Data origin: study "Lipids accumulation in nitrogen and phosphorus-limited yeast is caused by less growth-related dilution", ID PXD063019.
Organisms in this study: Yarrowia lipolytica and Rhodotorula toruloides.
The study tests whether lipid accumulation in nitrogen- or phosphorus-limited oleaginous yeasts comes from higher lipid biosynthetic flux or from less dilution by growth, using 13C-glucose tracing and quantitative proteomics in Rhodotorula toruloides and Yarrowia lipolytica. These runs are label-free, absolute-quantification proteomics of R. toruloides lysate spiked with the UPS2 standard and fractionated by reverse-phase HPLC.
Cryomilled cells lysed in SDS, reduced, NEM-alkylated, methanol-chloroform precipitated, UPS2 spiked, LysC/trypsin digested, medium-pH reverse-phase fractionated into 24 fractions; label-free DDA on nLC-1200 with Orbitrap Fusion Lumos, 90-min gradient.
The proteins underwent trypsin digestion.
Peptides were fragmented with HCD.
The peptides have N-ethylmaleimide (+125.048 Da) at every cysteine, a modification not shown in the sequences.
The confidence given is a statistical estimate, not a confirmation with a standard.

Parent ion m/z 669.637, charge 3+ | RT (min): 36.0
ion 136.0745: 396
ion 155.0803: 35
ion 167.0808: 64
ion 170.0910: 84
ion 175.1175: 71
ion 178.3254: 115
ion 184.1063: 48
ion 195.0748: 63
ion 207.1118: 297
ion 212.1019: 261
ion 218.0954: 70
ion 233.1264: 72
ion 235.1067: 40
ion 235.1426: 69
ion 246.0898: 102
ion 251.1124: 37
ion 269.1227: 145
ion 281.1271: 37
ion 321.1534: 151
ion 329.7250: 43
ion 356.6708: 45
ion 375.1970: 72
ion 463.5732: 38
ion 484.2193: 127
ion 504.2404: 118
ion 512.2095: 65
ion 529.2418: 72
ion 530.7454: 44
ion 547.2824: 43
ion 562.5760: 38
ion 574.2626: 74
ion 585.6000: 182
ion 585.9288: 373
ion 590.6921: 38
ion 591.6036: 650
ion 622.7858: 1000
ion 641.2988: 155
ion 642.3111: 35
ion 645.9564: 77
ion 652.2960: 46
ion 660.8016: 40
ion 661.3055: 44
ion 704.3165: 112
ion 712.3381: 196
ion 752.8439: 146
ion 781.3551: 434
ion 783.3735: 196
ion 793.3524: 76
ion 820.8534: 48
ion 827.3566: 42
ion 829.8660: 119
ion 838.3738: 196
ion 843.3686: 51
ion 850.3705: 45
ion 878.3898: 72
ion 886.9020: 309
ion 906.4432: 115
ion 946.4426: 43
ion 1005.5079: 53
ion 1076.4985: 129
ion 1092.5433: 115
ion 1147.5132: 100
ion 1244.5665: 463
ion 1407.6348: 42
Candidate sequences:
- AYPNGPYPSNYAAHEAER (confidence 99%)
Intensity explained: 72%
Bonds covered: 16 of 17
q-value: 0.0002
Stretches of unproven order: A16-E17
Fragment assignments: 175.1175 y1; 375.1970 y3; 504.2404 y4; 641.2988 y5; 321.1534 y5^2; 712.3381 y6; 356.6708 y6^2; 783.3735 y7; 946.4426 y8; 530.7454 y9^2; 1147.5132 y10; 574.2626 y10^2; 1244.5665 y11; 622.7858 y11^2; 1407.6348 y12; 704.3165 y12^2; 752.8439 y13^2; 781.3551 y14^2; 838.3738 y15^2; 886.9020 y16^2; 591.6036 y16^3; 645.9564 y17^3; 235.1067 b2; 829.8660 y15-NH3^2; 878.3898 y16-NH3^2; 843.3686 b8-NH3; 207.1118 a2; 155.0803 int. GP; 184.1063 int. PN-CO; 212.1019 int. PN; 269.1227 int. PNG; 529.2418 int. PNGPY; 136.0745 imm(Y)